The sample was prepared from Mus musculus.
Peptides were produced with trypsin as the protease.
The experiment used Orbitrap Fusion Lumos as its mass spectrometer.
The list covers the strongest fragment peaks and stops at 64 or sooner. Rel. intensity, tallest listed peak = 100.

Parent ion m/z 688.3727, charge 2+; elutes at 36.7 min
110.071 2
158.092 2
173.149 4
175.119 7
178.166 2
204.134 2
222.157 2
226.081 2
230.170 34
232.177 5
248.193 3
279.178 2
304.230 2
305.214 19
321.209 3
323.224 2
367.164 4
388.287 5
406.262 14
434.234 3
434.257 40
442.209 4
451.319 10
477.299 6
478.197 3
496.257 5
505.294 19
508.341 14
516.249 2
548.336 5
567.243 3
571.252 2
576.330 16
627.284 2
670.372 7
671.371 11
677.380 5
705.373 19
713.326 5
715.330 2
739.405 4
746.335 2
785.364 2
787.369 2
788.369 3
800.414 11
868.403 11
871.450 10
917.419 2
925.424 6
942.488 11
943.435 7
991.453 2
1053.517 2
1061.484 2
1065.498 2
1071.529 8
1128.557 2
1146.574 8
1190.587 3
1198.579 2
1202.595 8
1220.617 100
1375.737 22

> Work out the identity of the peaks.
y1 +K(tmtpro) = 451.319; y2 +G = 508.341; y3 +M(diox) = 671.371; y4 +E = 800.414; y5 +A = 871.450; y6 +A = 942.488; b1 +(tmtpro)-E = 434.257; b2 +A = 505.294; b3 +A = 576.330; b4 +E = 705.373; b5 +M(diox) = 868.403; b6 +G = 925.424; a1 = 406.262; a2 = 477.299; a3 = 548.336; a4 = 677.380; precursor = 1375.737; whole tag = 305.214

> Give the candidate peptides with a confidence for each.
#1 (tmtpro)-EAAEM(diox)GK(tmtpro) (good, 90%)

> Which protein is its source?
Elongation factor 1-alpha 1 (Eef1a1, P10126), residues 45 to 51; number of other genes with the same peptide: 1.

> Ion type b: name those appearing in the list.
b1, b2, b3, b4, b5 and b6.